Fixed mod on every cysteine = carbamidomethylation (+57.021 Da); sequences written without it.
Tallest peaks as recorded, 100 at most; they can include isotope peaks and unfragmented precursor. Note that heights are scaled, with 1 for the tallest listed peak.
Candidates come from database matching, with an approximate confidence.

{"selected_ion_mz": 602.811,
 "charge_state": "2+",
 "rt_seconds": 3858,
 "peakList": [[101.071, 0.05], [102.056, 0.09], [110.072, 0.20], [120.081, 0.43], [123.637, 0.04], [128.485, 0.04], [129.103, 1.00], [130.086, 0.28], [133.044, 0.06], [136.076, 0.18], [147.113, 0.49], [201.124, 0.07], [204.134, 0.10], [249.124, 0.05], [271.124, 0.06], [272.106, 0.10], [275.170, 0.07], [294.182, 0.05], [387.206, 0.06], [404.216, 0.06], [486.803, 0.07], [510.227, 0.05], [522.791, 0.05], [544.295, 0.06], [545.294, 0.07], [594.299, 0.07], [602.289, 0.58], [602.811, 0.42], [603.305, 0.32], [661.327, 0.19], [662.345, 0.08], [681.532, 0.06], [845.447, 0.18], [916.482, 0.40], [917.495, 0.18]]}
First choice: CKAAIAWEAGK
Assignment confidence: 0.99
Other candidates: none in contention
Mods: only the fixed ones
Elemental formula: C53H85N15O15S
Intensity explained: 59%
Protein: All-trans-retinol dehydrogenase [NAD(+)] ADH4 (ADH4, P08319)
Neutral mass: 1203.607 Da
Residues whose order the peaks leave open: A4-I5, A6-W7
Marked peaks: 102.056 = Imm-E, 129.103 = y1-18, 130.086 = y1-17, 133.044 = a1, 147.113 = y1, 204.134 = y2, 271.124 = b2-18, 272.106 = b2-17, 275.170 = y3, 404.216 = y4, 522.791 = y10^2+, 544.295 = b5, 594.299 = prec-17^2+, 602.811 = prec^2+, 661.327 = y6, 845.447 = y8, 916.482 = y9

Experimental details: Sample organism: Homo sapiens. Sample details: method: Q Exactive, LC-MS/MS. The proteins were cleaved with trypsin. Fragmentation technique: HCD.